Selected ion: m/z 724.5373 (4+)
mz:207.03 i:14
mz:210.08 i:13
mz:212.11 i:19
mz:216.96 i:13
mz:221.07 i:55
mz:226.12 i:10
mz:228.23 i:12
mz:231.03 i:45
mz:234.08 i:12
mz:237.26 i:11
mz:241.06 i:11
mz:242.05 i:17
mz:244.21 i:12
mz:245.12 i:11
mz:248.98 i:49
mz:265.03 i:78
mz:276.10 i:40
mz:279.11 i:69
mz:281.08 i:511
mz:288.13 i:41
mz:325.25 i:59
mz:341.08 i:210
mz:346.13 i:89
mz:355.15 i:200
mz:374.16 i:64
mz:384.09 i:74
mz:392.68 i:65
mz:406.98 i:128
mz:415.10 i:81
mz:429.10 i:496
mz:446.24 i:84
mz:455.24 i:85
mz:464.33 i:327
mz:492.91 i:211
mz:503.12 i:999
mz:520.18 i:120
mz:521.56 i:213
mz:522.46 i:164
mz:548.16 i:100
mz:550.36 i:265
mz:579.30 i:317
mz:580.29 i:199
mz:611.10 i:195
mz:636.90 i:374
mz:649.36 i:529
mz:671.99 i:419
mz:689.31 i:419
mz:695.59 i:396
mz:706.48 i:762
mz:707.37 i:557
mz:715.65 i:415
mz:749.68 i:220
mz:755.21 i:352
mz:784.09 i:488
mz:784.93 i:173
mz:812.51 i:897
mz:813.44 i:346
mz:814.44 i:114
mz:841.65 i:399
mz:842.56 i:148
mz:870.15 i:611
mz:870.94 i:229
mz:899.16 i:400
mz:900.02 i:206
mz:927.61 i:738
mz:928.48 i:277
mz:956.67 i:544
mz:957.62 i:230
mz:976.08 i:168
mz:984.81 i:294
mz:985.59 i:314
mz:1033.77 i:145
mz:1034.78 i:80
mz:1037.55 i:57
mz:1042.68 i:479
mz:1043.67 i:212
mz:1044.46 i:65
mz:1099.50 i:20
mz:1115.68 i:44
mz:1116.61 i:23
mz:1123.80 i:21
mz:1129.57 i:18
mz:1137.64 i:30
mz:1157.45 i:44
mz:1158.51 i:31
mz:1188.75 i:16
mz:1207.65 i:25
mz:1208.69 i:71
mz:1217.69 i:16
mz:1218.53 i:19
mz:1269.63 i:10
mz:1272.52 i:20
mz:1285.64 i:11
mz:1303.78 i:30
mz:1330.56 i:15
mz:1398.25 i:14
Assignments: no ion series assigned
Best hit: no reliable match

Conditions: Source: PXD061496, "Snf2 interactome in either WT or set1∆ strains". Taxon: Saccharomyces cerevisiae. The proteins underwent trypsin digestion. Instrument = Orbitrap Fusion. Fragments were measured at unit resolution, so match them within 0.5 m/z.